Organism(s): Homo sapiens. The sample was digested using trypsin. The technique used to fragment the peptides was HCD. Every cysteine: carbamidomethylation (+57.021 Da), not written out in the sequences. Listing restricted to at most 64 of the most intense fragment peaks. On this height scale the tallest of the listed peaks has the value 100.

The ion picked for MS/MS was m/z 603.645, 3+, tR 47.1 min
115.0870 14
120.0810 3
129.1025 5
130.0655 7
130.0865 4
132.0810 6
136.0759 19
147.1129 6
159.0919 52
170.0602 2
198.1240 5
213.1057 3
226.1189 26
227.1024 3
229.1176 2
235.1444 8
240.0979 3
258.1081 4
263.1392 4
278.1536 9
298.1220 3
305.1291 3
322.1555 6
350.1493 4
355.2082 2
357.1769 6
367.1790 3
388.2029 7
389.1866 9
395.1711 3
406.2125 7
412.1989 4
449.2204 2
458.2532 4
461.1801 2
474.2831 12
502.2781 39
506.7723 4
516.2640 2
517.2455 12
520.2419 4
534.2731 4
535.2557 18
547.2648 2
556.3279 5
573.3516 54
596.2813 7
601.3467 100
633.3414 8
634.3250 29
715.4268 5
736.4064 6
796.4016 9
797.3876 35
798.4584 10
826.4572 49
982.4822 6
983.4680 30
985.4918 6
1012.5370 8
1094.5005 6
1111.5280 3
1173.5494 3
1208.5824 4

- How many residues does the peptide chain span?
  Length: 14 residues.

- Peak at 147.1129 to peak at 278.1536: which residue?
  The step is 131.0407; methionine (M) has residue mass 131.0405 and matches it.

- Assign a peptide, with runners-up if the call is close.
  RPTFVPQWYVQ[+0.9840]QMK
Confidence: 99%
Other candidates: none

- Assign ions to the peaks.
  120.0810 → immonium F
129.1025 → y1-H2O+
130.0865 → y1-NH3+
136.0759 → immonium Y
147.1129 → y1+
159.0919 → immonium W
198.1240 → int PQ-CO
226.1189 → int PQ
229.1176 → int VQ[+0.9840]
235.1444 → int YV-CO
258.1081 → int Q[+0.9840]Q
263.1392 → int YV
278.1536 → y2+
322.1555 → int WY-CO
350.1493 → int WY
355.2082 → b3+
357.1769 → int VQ[+0.9840]Q
388.2029 → y3-H2O+
389.1866 → y3-NH3+
406.2125 → y3+
412.1989 → int PQW
449.2204 → int WYV
474.2831 → a4+
502.2781 → b4+
506.7723 → b8++
517.2455 → y4-H2O+
520.2419 → int YVQ[+0.9840]Q
535.2557 → y4+
573.3516 → a5+
596.2813 → y9-NH3++
601.3467 → b5+
634.3250 → y5+
797.3876 → y6+
798.4584 → a7+
826.4572 → b7+
983.4680 → y7+
1012.5370 → b8+
1094.5005 → y8-NH3+
1111.5280 → y8+
1208.5824 → y9+

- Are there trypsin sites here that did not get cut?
  Zero.